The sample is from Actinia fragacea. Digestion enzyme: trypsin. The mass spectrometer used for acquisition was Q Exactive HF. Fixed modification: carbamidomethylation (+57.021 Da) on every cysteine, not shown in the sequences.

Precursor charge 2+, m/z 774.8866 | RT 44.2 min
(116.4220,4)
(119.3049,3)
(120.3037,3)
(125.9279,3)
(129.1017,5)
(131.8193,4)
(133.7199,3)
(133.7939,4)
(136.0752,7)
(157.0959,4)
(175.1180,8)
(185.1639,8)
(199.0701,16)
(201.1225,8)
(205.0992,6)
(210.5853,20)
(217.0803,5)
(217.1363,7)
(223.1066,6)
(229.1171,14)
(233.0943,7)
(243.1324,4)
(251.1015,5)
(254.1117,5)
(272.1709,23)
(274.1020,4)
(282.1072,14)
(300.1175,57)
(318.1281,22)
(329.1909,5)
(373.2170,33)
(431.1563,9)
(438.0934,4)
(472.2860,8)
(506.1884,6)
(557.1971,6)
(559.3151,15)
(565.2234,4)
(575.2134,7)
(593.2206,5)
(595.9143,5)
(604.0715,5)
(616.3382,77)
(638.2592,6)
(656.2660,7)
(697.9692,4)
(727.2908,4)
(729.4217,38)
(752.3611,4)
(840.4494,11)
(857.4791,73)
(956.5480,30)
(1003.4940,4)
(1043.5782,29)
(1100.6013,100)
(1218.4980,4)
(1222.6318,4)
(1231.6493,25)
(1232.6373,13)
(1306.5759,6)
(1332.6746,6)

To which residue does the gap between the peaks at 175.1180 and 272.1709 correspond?
The interval measures 97.0529 and matches proline (P), residue mass 97.0528.

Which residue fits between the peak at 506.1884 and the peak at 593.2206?
Delta = 87.0322; match: serine (S) (residue mass 87.0320).

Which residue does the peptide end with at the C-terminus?
Residue: arginine (R).

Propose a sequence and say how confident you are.
DTTMGSVQIGSVTPR
Certainty: 99%

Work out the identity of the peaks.
175.1180: y1+, 199.0701: b2-H2O+, 201.1225: internal VT, 205.0992: internal TM-CO, 217.0803: b2+, 233.0943: internal TM, 272.1709: y2+, 300.1175: b3-H2O+, 318.1281: b3+, 373.2170: y3+, 431.1563: b4-H2O+, 472.2860: y4+, 506.1884: b5+, 559.3151: y5+, 565.2234: a6+, 575.2134: b6-H2O+, 593.2206: b6+, 616.3382: y6+, 729.4217: y7+, 840.4494: y8-NH3+, 857.4791: y8+, 956.5480: y9+, 1043.5782: y10+, 1100.6013: y11+, 1231.6493: y12+

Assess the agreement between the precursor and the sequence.
The error is -1.7 ppm relative to the theoretical m/z of 774.8880.

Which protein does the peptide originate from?
Tauropine dehydrogenase-like (LOC116298753, A0A6P8I762, Actinia tenebrosa), residues 168 to 182.

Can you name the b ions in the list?
b2, b3, b5 and b6.

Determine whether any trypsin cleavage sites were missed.
No missed cleavages.